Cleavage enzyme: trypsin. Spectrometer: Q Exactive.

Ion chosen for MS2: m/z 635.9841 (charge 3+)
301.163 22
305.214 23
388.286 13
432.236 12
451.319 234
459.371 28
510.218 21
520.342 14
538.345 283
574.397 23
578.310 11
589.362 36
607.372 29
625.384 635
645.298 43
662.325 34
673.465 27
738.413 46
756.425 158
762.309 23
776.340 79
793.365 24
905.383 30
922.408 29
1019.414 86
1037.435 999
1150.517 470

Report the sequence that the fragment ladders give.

In neutral form, the 3+ precursor at m/z 635.9841 has a mass of 1904.930 Da.

y series from the C-terminal end, starting value H2O + H+ (19.018):
y1 451.319: +432.301 = K(+304.21)
y3 625.384: +174.065 = possibly S + S
y4 756.425: +131.041 = M
What remains between the final y ion and the whole peptide (MH+)? 1149.51 = an open gap

b-ion series, N-terminus onward, starting at 1.007 (a proton):
b? 432.236: +431.229 = an open gap
b? 662.325: +230.089 = a gap (could be E + T, or M + V, in either order)
b? 793.365: +131.040 = M
b? 922.408: +129.043 = E
b? 1037.435: +115.027 = D
b? 1150.517: +113.082 = L/I

These singly charged ions give only part of the sequence: [431.229 Da][230.089 Da]MEDLM[174.065 Da]K[TMTpro]. Read L as L or I.

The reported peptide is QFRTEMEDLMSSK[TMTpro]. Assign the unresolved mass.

431.229: QFR, 431.228 by calculation
230.089: TE, 230.090 by calculation
174.065: SS, 174.064 by calculation
Total: 1904.930 Da calculated, 1904.930 Da from the precursor.

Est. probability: 0.99
Peak identities:
305.21  whole tag
432.24  b(3)
451.32  y(1)
510.22  b(8)-H2O^2
520.34  y(2)-H2O
607.37  y(3)-H2O
625.38  y(3)
645.30  b(5)-NH3
662.33  b(5)
738.41  y(4)-H2O
756.43  y(4)
776.34  b(6)-NH3
793.37  b(6)
905.38  b(7)-NH3
922.41  b(7)
1019.41  b(8)-H2O
1037.44  b(8)
1150.52  b(9)